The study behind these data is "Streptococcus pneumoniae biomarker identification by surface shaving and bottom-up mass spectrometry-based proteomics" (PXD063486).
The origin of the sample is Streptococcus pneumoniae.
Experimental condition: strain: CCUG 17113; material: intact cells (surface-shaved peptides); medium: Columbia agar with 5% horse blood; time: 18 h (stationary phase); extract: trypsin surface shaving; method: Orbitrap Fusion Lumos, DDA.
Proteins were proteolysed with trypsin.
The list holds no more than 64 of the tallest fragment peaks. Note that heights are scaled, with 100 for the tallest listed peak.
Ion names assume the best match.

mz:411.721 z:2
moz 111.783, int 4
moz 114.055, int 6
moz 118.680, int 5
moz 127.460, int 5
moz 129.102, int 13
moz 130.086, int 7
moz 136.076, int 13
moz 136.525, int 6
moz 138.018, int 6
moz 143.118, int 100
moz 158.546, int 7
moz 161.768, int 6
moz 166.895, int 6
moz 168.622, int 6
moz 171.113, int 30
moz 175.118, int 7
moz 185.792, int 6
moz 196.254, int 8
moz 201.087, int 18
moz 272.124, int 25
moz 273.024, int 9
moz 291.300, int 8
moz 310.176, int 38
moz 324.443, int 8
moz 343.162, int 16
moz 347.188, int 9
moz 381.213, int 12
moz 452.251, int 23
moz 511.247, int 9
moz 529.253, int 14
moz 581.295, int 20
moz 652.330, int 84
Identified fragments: y_1-H2O at 129.102 | y_1-NH3 at 130.086 | Y immonium at 136.076 | a_2 at 143.118 | b_2 at 171.113 | internal AE at 201.087 | internal AEA at 272.124 | y_2 at 310.176 | internal AEAA at 343.162 | y_3 at 381.213 | y_4 at 452.251 | y_5 at 581.295 | y_6 at 652.330
Candidate: AVAEAAYK
Confidence in the match: near certain
Bonds covered: 5 of 7; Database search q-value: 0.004; Specificity: one end was not made by the enzyme; Residues whose order the peaks leave open: A1-V2, Y7-K8